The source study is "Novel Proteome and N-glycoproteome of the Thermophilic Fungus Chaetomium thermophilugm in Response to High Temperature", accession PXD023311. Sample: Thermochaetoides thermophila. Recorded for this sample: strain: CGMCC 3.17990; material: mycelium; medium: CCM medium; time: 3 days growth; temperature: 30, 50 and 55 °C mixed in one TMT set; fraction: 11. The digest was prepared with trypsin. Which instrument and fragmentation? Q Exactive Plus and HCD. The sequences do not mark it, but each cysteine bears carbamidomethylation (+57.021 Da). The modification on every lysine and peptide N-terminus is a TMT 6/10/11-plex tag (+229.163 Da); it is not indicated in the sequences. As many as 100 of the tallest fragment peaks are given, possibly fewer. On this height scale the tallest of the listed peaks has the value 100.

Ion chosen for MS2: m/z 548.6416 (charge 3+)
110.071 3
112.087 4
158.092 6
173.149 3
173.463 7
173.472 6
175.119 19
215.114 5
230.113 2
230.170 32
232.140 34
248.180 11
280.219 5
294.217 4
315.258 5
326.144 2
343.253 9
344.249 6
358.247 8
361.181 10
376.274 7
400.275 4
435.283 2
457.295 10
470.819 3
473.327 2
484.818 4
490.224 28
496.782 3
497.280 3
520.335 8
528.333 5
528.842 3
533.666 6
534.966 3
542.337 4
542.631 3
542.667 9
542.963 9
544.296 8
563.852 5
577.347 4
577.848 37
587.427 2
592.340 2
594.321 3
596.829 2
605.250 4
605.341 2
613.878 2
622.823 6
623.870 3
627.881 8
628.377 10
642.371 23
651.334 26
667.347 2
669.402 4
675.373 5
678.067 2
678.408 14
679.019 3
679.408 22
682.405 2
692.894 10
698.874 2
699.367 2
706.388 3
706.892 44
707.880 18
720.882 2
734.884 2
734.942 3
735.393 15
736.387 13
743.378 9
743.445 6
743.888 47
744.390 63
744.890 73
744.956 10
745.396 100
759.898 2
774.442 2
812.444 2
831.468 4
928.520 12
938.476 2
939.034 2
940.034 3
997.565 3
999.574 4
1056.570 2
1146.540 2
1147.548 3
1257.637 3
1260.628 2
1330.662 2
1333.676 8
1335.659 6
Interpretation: LGGPQKDEEGR [almost certain, 99%]
Molecular formula: C64[13C]8H120N18[15N]2O23
Calculated monoisotopic mass: 1642.9044 Da
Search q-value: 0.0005
Observed mass: 1642.903 Da
Ions assigned: 112.087 -> immonium R-NH3 | 158.092 -> y1-NH3 | 175.119 -> y1 | 215.114 -> y2-NH3 | 230.170 -> whole tag | 232.140 -> y2 | 315.258 -> a1 | 343.253 -> b1 | 361.181 -> y3 | 400.275 -> b2 | 457.295 -> b3 | 490.224 -> y4 | 520.335 -> b6++ | 542.963 -> parent-NH3+++ | 577.848 -> b7++ | 605.250 -> y5 | 622.823 -> y9++ | 642.371 -> b8++ | 651.334 -> y10++ | 682.405 -> b5 | 706.892 -> b9++